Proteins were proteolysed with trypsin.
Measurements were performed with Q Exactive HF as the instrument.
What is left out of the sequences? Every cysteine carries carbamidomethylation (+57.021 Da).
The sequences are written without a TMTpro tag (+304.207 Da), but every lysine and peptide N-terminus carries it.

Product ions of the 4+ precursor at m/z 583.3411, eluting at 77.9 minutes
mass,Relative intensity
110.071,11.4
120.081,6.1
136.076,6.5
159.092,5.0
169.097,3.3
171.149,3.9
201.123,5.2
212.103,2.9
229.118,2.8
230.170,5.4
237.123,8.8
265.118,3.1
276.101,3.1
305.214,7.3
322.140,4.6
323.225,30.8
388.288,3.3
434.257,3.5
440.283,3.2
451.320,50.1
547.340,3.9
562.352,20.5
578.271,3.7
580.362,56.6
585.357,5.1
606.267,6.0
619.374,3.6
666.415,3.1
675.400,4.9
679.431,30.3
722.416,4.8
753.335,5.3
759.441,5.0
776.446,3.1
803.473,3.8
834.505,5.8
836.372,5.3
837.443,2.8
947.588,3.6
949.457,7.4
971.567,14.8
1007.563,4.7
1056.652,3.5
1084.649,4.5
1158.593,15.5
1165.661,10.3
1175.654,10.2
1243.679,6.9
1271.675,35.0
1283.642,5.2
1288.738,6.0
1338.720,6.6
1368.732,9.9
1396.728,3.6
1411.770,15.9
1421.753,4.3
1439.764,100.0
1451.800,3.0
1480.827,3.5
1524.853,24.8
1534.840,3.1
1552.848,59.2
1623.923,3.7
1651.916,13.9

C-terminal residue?
K, lysine.

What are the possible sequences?
TYGFHFTIPALVVEK
Certainty: 99%
Runners-up: none in contention

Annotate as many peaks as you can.
y1: 451.320
y2: 580.362
y3: 679.431
b7: 1158.593
b8: 1271.675
b9: 1368.732
b10: 1439.764
b11: 1552.848
b12: 1651.916
y2-H2O: 562.352
b10-H2O: 1421.753
b11-H2O: 1534.840
a8: 1243.679
a10: 1411.770
a11: 1524.853
a12: 1623.923
internal PA: 169.097
internal VE-CO: 201.123
internal VE: 229.118
immonium H: 110.071
immonium F: 120.081
immonium Y: 136.076
whole tag: 305.214

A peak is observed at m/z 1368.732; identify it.
m/z 1368.732 is identified as b9, representing the first 9 residues (TYGFHFTIP), charge 1+.

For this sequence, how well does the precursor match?
The expected m/z is 583.3406, making the error +0.9 ppm.

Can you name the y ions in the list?
y1, y2 and y3.